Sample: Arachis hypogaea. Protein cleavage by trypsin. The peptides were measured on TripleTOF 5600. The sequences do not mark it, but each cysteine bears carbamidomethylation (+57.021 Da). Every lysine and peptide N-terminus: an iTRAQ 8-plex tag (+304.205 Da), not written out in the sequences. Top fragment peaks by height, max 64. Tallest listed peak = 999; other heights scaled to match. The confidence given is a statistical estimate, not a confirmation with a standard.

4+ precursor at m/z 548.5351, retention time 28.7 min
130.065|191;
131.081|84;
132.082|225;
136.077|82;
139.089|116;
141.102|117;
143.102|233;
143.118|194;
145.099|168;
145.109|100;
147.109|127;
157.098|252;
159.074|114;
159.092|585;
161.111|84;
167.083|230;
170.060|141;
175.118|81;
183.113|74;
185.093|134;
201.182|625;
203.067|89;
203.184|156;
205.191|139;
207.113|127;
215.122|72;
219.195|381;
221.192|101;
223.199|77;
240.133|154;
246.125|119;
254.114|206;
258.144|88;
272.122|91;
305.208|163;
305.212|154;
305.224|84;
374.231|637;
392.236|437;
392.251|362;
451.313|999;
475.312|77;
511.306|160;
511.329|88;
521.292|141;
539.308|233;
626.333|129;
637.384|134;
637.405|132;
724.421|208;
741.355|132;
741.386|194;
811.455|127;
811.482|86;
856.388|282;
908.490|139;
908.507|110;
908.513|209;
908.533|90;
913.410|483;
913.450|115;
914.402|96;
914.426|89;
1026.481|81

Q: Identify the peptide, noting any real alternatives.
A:
1) SFSDDGLSAVPSSWK, probability 99%

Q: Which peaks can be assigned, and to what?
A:
  159.09 W immonium
  240.13 internal GLS-H2O
  258.14 internal GLS
  272.12 internal PSS
  305.21 cleaved tag
  392.25 b1
  451.31 y1
  511.31 a2
  521.29 b2-H2O
  539.31 b2
  626.33 b3
  637.41 y2
  724.42 y3
  741.36 b4
  811.46 y4
  856.39 b5
  908.51 y5
  913.41 b6
  1026.48 b7

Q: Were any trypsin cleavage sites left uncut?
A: Count: 0.